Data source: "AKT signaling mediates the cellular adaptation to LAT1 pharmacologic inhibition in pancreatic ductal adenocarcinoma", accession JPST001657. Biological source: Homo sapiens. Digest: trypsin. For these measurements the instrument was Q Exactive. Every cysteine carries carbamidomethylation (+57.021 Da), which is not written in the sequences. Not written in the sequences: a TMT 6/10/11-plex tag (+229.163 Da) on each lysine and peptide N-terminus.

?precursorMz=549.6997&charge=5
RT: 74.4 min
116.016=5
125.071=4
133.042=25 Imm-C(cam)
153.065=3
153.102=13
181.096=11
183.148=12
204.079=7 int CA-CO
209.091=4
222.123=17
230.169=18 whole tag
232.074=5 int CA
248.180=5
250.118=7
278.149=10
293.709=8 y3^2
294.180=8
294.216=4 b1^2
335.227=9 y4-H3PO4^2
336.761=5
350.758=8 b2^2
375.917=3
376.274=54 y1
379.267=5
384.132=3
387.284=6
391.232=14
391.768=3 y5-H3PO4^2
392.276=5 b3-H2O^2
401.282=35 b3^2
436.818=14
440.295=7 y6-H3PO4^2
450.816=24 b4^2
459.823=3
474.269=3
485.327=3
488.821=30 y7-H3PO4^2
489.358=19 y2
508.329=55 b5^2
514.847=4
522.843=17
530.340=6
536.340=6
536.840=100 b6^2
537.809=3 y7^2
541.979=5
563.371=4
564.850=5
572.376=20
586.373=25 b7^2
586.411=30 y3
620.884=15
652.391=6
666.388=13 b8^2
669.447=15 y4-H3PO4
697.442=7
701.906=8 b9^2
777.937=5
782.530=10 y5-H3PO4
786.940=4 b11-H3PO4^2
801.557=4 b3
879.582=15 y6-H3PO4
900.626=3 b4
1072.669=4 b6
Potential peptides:
* KLTVN(deam)GVCAS(ph)TPPLT(ph)PIK - fairly confident
Mods: deamidation on N5, phosphorylation on S10 and phosphorylation on T15 | Elemental formula: C108[13C]12H207N24[15N]3O38P2S | Calculated monoisotopic mass: 2743.4605 Da | Error: +0.6 ppm | Bonds covered: 13 of 17 | Protein: ERBB receptor feedback inhibitor 1 (ERRFI1, Q9UJM3) | Residues: 117-134